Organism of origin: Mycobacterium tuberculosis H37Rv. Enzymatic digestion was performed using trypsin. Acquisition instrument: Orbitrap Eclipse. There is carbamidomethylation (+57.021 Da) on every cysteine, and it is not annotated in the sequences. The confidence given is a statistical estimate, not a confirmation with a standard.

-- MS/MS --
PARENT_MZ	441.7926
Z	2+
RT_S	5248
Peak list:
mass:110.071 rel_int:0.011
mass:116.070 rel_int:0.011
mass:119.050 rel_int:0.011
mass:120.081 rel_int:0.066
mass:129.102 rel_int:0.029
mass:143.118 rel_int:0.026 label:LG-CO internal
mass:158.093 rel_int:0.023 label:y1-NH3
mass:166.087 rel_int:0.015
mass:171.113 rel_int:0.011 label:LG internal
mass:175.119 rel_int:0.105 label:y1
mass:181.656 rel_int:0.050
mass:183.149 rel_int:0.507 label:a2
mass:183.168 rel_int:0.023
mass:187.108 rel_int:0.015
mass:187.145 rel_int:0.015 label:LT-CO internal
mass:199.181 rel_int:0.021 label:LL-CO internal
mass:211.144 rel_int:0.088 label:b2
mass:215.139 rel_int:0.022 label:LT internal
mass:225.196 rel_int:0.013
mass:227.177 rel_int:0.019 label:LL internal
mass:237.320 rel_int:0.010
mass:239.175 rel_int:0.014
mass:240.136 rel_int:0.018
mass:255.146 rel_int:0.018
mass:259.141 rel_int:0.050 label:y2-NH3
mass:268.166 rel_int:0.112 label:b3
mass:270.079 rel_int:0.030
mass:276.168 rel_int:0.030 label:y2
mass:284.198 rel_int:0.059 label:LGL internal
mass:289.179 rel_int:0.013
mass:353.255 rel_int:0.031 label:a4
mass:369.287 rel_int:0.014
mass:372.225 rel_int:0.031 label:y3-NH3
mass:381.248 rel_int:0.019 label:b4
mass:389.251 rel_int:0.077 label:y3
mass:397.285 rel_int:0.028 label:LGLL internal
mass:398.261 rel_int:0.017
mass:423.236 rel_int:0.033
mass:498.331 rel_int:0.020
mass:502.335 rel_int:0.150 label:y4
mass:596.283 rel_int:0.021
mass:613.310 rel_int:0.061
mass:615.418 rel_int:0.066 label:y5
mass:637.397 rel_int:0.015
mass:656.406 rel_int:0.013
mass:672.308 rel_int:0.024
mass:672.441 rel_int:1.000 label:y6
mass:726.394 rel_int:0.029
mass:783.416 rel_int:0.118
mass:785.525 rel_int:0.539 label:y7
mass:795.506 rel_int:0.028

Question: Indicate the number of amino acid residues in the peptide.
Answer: The peptide is 8 residues long.

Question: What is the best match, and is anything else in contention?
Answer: PLGLLLTR (99%)

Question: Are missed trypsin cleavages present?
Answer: No, none.

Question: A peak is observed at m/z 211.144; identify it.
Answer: m/z 211.144 is labelled b2, which refers to the first 2 residues (PL), charge 1+.